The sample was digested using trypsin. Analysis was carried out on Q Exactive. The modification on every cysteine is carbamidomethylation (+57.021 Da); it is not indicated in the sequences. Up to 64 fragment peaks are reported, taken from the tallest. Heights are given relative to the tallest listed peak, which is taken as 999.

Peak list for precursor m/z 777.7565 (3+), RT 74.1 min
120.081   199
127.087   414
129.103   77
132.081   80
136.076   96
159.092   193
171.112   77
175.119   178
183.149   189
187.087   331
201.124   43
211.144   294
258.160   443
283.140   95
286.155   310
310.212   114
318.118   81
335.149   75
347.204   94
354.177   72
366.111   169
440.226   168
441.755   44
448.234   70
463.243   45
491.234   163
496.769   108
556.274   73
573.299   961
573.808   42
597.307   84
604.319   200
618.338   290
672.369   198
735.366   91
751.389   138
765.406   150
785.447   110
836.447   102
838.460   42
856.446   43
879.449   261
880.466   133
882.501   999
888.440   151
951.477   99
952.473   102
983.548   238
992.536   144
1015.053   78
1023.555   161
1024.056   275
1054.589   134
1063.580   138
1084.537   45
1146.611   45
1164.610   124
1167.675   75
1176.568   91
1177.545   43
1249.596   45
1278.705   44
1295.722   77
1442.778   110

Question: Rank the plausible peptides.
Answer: VWPGQAHLFQLATPLVPEATR, probability 0.99

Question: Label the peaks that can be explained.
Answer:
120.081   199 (Imm-F)
127.087   414 (none)
129.103   77 (none)
132.081   80 (none)
136.076   96 (none)
159.092   193 (Imm-W)
171.112   77 (none)
175.119   178 (y1)
183.149   189 (int PL-CO)
187.087   331 (none)
201.124   43 (none)
211.144   294 (int PL)
258.160   443 (a2)
283.140   95 (int PGQ)
286.155   310 (b2)
310.212   114 (int PLV)
318.118   81 (none)
335.149   75 (none)
347.204   94 (y3)
354.177   72 (int PGQA)
366.111   169 (none)
440.226   168 (b4)
441.755   44 (y8²⁺)
448.234   70 (none)
463.243   45 (none)
491.234   163 (int PGQAH)
496.769   108 (none)
556.274   73 (y5-NH3)
573.299   961 (y5)
573.808   42 (none)
597.307   84 (none)
604.319   200 (int PGQAHL)
618.338   290 (none)
672.369   198 (y6)
735.366   91 (none)
751.389   138 (none)
765.406   150 (b14-NH3²⁺)
785.447   110 (y7)
836.447   102 (none)
838.460   42 (y15-NH3²⁺)
856.446   43 (none)
879.449   261 (none)
880.466   133 (none)
882.501   999 (y8)
888.440   151 (none)
951.477   99 (none)
952.473   102 (none)
983.548   238 (y9)
992.536   144 (none)
1015.053   78 (y19-NH3²⁺)
1023.555   161 (y19²⁺)
1024.056   275 (y19²⁺ 13C)
1054.589   134 (y10)
1063.580   138 (none)
1084.537   45 (none)
1146.611   45 (none)
1164.610   124 (b10)
1167.675   75 (y11)
1176.568   91 (none)
1177.545   43 (none)
1249.596   45 (none)
1278.705   44 (y12-NH3)
1295.722   77 (y12)
1442.778   110 (y13)
Probable second peptide in the scan: VDYRPITDSEAMDAFGLLCR [z=3] - 335.149 y2 | 448.234 y3 | 618.338 y5 | 836.447 y7 | 951.477 y8